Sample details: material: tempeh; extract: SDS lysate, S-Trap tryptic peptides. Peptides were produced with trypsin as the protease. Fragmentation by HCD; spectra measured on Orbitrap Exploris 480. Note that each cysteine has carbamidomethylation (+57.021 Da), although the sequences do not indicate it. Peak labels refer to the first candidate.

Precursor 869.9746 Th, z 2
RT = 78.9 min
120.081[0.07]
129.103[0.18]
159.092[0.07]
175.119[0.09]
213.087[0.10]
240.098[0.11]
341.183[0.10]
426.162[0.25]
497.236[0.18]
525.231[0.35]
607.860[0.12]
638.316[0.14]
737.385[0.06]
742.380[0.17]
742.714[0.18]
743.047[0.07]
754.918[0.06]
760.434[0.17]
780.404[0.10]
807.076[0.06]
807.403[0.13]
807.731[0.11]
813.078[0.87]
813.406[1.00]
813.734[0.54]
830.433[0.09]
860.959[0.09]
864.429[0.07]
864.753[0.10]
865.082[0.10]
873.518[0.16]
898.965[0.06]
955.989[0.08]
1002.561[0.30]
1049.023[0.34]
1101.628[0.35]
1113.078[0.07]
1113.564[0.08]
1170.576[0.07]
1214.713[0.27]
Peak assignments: 175.119 -> y1 | 240.098 -> b2 | 426.162 -> b4 | 497.236 -> a5 | 525.231 -> b5 | 607.860 -> y10^2 | 638.316 -> b6 | 737.385 -> b7 | 760.434 -> y6 | 860.959 -> precursor-H2O^2 | 873.518 -> y7 | 1002.561 -> y8 | 1101.628 -> y9 | 1214.713 -> y10
Putative peptide: (-17.03)-QQEGVIVELSKEQIR
Confidence in the match: possible
Close rivals: (-17.03)-QQEGVIVEISKEQIR [possible]
Leucine and isoleucine cannot be told apart here.